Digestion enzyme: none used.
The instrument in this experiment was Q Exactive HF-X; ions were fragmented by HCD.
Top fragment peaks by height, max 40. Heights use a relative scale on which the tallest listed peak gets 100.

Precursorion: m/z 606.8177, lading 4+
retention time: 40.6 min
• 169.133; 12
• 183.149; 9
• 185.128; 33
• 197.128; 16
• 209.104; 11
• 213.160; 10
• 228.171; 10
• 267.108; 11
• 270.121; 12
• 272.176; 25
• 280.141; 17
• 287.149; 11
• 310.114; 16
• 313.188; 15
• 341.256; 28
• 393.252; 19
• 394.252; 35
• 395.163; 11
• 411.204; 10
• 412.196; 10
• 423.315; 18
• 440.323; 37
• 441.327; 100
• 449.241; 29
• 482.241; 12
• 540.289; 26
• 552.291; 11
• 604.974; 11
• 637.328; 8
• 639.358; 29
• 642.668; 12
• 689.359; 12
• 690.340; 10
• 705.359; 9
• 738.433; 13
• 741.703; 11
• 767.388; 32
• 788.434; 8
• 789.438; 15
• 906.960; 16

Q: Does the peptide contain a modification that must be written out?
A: No, none.

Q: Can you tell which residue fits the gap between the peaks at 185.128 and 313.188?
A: The spacing of 128.060 matches glutamine (Q), whose residue mass is 128.059.

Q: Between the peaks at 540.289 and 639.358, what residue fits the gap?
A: They sit 99.069 apart, and that matches valine (V) (residue mass 99.068).

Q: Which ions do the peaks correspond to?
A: 185.128 is b2, 267.108 is y2-NH3, 280.141 is internal-AAH, 313.188 is b3, 395.163 is y3-NH3, 412.196 is y3, 482.241 is b4-NH3, 540.289 is y4, 604.974 is y15+++, 637.328 is y10++, 639.358 is y5, 642.668 is y16+++, 689.359 is b12-NH3++, 738.433 is y6, 767.388 is y12++, 906.960 is y15++

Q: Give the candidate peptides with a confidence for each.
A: ALQWIAAHPYKDEYVVKQQH
ID confidence: 0.99